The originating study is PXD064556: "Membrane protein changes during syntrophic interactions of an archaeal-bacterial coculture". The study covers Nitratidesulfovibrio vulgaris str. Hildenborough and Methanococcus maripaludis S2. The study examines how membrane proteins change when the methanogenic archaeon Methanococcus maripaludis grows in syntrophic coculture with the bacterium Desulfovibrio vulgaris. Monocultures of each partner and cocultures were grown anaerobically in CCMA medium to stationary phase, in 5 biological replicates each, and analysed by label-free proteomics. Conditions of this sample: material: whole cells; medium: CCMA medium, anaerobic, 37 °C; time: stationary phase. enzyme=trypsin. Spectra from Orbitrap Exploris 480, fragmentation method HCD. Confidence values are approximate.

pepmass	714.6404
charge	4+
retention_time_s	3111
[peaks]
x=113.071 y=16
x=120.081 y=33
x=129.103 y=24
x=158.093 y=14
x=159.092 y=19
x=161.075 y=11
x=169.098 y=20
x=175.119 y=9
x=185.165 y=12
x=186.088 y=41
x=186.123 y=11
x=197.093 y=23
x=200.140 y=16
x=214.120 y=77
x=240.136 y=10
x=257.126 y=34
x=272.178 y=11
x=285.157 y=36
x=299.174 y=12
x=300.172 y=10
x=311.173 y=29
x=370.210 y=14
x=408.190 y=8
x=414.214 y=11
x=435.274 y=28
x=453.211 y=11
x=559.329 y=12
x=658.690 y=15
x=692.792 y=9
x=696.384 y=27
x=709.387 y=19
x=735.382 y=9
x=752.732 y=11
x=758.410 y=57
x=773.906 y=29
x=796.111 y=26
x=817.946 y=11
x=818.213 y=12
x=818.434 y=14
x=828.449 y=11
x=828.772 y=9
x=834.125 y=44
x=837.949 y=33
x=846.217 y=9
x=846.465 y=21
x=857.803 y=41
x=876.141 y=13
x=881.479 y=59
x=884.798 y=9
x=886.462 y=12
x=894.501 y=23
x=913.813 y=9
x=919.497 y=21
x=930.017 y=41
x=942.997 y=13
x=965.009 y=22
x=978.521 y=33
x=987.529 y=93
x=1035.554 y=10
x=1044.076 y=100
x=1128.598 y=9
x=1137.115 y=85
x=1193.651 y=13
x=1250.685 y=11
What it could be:
- VNAANLWLDALKEQGDRLINADLFR, probability 99%
Chemical formula: C127H203N37O38
Precursor mass error: +8.2 ppm
Intensity explained: 80%
Protein's organism: Nitratidesulfovibrio vulgaris
Order not shown by the fragments: Q14-D16, R17-I19, A21-D22, L23-F24
Marked peaks: 120.08 is immonium F; 158.09 is y1-NH3; 159.09 is immonium W; 175.12 is y1; 186.09 is int. NA; 186.12 is a2; 197.09 is b2-NH3; 214.12 is b2; 257.13 is int. NAA; 272.18 is int. LW-CO; 285.16 is b3; 299.17 is int. ANL; 300.17 is int. LW; 311.17 is y5(2+); 370.21 is int. AANL; 414.21 is int. NLW; 435.27 is y3; 453.21 is b5-NH3; 559.33 is y9(2+); 658.69 is y17(3+); 696.38 is y18(3+); 709.39 is y12(2+); 735.38 is y6; 758.41 is y19(3+); 773.91 is y13(2+); 796.11 is y20(3+); 834.13 is y21(3+); 837.95 is y14(2+); 857.80 is y22(3+); 881.48 is y23(3+); 894.50 is y15(2+); 919.50 is y24(3+); 930.02 is y16(2+); 978.52 is y17-H2O(2+); 987.53 is y17(2+); 1035.55 is y18-NH3(2+); 1044.08 is y18(2+); 1128.60 is y19-NH3(2+); 1137.12 is y19(2+); 1193.65 is y20(2+); 1250.69 is y21(2+)